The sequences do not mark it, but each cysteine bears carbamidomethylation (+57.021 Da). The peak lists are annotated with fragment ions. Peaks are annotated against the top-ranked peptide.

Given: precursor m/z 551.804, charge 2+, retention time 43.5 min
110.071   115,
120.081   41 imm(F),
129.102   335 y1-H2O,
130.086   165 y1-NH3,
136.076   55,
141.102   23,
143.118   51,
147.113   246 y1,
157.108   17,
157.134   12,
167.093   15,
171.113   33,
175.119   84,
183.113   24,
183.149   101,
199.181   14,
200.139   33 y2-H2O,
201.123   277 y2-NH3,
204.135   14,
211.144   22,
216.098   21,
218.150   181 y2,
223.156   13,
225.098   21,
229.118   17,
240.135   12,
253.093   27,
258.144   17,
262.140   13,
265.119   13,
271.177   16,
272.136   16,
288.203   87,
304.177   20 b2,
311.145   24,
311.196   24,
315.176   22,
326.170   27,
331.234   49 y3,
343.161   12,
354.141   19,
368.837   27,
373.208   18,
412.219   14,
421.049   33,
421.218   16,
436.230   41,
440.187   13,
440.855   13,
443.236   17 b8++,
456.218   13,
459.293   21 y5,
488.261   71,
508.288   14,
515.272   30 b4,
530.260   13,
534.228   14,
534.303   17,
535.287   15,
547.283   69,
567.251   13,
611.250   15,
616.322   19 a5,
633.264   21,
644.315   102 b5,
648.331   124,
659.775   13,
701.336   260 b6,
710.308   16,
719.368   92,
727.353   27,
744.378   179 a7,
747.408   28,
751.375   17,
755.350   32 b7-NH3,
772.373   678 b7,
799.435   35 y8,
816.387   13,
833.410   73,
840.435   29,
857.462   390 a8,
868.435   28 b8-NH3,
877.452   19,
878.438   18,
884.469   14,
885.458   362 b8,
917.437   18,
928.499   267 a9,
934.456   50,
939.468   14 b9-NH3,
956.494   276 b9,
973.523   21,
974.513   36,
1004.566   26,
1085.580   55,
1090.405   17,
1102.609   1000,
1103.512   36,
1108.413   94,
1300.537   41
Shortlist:
  RFPNEGALAK (99%)
Molecular formula: C49H79N15O14; Backbone bonds with an ion: 7 of 9; Measured neutral mass: 1101.593 Da; Order taken from the database: R1-F2, P3-N4
Apparently also in the isolation window: SEHINEMLK (2+), giving b3 (354.141), b6 (710.308), y6 (747.408), y7 (884.469)

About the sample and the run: Proteins were subjected to digestion with trypsin. Measured on Orbitrap Exploris 480.